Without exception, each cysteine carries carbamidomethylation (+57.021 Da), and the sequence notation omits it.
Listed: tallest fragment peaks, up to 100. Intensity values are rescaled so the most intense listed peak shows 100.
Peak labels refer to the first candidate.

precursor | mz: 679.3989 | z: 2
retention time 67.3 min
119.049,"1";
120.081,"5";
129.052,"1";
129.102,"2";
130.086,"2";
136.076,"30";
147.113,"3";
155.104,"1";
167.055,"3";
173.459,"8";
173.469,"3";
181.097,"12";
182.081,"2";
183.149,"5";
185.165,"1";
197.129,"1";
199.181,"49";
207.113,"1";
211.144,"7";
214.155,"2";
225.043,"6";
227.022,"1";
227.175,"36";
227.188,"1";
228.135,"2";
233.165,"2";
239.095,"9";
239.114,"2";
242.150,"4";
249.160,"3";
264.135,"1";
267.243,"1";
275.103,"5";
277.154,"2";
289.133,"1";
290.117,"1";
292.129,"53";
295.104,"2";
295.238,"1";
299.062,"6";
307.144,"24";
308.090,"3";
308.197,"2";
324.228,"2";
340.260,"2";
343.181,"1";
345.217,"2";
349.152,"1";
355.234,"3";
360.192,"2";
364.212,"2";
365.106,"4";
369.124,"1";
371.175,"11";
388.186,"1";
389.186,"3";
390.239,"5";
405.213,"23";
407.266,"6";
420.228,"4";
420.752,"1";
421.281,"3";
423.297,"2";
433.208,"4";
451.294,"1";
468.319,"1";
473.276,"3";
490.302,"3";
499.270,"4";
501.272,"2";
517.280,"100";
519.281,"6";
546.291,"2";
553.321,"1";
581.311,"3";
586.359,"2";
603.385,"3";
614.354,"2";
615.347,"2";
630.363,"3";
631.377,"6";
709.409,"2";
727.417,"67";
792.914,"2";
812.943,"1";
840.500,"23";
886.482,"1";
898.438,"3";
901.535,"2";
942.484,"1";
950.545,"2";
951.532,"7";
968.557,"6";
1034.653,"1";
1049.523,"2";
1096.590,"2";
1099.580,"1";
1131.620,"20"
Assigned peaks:
147.113 y(1) +K
307.144 y(2) +C
420.228 y(3) +L
517.280 y(4) +P
630.363 y(5) +I
727.417 y(6) +P
364.212 y(6)²⁺
840.500 y(7) +L
420.752 y(7)²⁺
968.557 y(8) +Q
1131.620 y(9) +Y
227.175 b(2) +LI
390.239 b(3) +Y
631.377 b(5) +QL
129.102 y(1)-H2O
130.086 y(1)-NH3
289.133 y(2)-H2O
290.117 y(2)-NH3
499.270 y(4)-H2O
951.532 y(8)-NH3
501.272 b(4)-NH3
614.354 b(5)-NH3
199.181 a(2)
603.385 a(5)
183.149 int LP-CO
211.144 int LP
214.155 int QL-CO
242.150 int QL
249.160 int IY-CO
264.135 int YQ-CO
277.154 int IY
292.129 int YQ
308.197 int PIP
324.228 int LPI
371.175 int PLC
405.213 int IYQ
421.281 int LPIP
581.311 int PIPLC
136.076 immonium Y
Possible sequences:
* LIYQLPIPLCK (confidence 99%)
Mass error: -0.5 ppm | Intensity explained: 77% | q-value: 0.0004 | Order not shown by the fragments: none

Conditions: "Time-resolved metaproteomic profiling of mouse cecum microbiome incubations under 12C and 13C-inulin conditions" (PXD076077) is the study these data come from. Proteins were subjected to digestion with trypsin. Which instrument and fragmentation? Orbitrap Fusion and HCD.